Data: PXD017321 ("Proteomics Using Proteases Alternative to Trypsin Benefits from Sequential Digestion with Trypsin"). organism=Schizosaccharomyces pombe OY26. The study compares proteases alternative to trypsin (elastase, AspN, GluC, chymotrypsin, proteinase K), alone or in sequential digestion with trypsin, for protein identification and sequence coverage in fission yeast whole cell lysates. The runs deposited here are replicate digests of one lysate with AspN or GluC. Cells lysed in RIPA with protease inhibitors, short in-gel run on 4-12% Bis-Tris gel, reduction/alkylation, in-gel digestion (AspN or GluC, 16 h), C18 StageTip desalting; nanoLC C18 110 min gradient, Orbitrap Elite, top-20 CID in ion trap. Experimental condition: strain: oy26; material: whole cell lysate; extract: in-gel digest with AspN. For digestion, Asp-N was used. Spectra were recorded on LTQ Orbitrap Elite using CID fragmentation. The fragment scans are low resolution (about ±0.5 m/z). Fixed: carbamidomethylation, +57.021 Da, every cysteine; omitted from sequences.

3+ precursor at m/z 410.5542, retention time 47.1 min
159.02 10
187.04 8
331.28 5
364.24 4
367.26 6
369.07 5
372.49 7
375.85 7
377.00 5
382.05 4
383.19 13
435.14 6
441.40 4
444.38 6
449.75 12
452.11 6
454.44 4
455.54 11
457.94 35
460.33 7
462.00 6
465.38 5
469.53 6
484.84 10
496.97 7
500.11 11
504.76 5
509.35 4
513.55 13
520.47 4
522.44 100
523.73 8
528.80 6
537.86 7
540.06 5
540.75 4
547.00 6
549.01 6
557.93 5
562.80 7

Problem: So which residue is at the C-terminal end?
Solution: Lysine, written K.

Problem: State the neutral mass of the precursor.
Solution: 1228.641 Da = 3 × (m/z − 1.00728).

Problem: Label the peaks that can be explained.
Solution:
y3 +ALK	331.28
y8++	457.94
y9++ +E	522.44
y10++ +A	557.93
b2 +DA	187.04
y9-H2O++	513.55
a2 or b3++	159.02

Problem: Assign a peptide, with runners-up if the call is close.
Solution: DAEQRGELALK
Certainty: 85%
Competing matches: DAEQRGELAIK (confidence 15%)

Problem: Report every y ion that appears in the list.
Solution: y3, y8, y9 and y10.

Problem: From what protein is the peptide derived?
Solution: Keratin, type II cytoskeletal 5 (KRT5, P13647, Homo sapiens), residues 416 to 426.